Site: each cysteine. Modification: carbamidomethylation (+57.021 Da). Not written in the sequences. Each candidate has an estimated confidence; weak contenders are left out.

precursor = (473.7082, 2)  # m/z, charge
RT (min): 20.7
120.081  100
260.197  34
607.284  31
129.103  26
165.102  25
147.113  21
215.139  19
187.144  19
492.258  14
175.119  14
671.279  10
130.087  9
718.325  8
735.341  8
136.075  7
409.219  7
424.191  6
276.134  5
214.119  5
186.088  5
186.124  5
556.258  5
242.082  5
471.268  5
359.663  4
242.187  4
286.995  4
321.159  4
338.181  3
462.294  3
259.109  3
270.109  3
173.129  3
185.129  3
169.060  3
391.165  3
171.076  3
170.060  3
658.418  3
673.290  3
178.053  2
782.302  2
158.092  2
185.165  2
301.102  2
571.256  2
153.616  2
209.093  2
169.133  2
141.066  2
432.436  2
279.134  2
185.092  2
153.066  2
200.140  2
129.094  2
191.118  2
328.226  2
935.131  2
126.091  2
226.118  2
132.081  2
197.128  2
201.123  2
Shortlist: {"FQDM[Oxidation]AYR": "99%"}
PTMs: oxidation on M4 | Chemical formula: C41H59N11O13S | Calculated monoisotopic mass: 945.4015 Da | Mass error: +0.4 ppm | Matched intensity: 44% | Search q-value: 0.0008 | Precursor neutral mass: 945.402 Da
Fragment assignments: imm F at 120.081; imm Y at 136.075; y1-NH3 at 158.092; y1 at 175.119; b2-NH3 at 259.109; b2 at 276.134; y2-NH3 at 321.159; y2 at 338.181; b3 at 391.165; y3 at 409.219; y4-CH4SO at 492.258; y4 at 556.258; y5-CH4SO at 607.284; y5 at 671.279; y6-CH4SO at 735.341; y6-NH3 at 782.302

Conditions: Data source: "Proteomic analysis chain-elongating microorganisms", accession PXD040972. Experimental condition: organism: Clostridium kluyveri-dominated enrichment culture; material: cell pellet; medium: mineral medium. The proteins had been digested by trypsin. Spectra were acquired by HCD fragmentation; the instrument was Q Exactive.